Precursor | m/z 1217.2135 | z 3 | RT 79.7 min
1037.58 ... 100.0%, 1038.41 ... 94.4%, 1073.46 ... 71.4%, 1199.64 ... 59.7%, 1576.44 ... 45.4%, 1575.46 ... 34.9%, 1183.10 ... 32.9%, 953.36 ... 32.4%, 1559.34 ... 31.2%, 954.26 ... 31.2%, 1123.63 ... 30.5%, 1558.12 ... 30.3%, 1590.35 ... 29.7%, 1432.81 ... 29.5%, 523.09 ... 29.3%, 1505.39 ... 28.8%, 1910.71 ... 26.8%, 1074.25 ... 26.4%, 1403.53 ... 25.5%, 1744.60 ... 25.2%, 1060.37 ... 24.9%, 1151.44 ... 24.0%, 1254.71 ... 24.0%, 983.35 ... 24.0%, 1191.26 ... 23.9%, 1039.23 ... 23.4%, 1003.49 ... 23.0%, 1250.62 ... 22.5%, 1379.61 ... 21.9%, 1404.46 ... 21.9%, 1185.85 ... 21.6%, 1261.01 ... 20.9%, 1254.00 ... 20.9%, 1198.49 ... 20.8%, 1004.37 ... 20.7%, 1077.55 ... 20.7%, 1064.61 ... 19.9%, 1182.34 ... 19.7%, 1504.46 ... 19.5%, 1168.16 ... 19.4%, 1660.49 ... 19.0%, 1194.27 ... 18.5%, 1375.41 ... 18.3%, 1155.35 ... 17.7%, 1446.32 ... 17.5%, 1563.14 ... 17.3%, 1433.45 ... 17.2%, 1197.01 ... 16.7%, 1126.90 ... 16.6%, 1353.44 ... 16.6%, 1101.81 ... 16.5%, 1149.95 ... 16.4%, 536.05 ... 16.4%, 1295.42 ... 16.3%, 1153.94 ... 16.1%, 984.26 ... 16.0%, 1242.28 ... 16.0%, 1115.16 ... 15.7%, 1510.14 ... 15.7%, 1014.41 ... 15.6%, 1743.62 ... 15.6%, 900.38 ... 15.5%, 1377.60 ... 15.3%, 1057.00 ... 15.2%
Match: GNDAIQC(cam)ADSGQWTAPAPFC(cam)EALQC(cam)PEFPVPSK with an M+1 precursor
Assignment confidence: toss-up
Lower-ranked matches: nothing close
Observed mass: 3648.619 Da (M+1 peak)
Annotation: 900.38: y8+ | 953.36: y16++ | 1014.41: b10-H2O+ | 1037.58: y18++ | 1060.37: y9+ | 1073.46: y19++ | 1123.63: y20++ | 1295.42: b24++ | 1375.41: a13+ or b25++ | 1403.53: b13+ | 1404.46: b13+ M+1 | 1504.46: b14+ | 1575.46: b15+ | 1743.62: b17+

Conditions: Proteolytic enzyme: trypsin. The peptide ions were fragmented by CID. Fragments were measured at unit resolution, so match them within 0.5 m/z.